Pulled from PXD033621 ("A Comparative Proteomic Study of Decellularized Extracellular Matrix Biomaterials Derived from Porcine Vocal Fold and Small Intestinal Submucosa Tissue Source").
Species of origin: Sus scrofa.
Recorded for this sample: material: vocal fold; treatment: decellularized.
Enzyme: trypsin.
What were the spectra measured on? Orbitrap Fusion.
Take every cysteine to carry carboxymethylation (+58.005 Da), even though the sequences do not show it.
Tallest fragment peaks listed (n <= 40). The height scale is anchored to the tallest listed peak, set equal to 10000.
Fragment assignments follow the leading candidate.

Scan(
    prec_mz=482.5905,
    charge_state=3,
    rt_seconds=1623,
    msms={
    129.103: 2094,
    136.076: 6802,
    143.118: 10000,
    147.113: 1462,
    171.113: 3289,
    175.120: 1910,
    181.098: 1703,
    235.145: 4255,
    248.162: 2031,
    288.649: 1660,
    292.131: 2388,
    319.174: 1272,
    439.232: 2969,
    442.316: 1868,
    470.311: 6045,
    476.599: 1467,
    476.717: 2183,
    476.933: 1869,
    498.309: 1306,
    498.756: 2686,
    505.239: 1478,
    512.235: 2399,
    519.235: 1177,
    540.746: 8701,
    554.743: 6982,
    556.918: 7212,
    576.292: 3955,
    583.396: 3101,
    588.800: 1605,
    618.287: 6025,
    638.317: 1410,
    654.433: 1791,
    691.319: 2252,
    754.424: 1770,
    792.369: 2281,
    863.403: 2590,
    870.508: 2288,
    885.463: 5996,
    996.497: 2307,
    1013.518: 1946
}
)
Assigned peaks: 129.103 -> y1-H2O, 136.076 -> Imm-Y, 143.118 -> a2, 147.113 -> y1, 171.113 -> b2, 248.162 -> y2, 498.309 -> y4, 498.756 -> y8-NH3++, 588.800 -> y9++, 754.424 -> y6, 885.463 -> y7, 996.497 -> y8-NH3, 1013.518 -> y8
Candidate: AVVYQMQQHLTK
Confidence in the match: 99%
Elemental formula: C64H104N18O18S; Calculated mass: 1444.7497 Da; Error: +0.0 ppm; Intensity explained: 34%; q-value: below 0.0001; Measured neutral mass: 1444.750 Da; Residues whose order the peaks leave open: A1-V2, H9-L10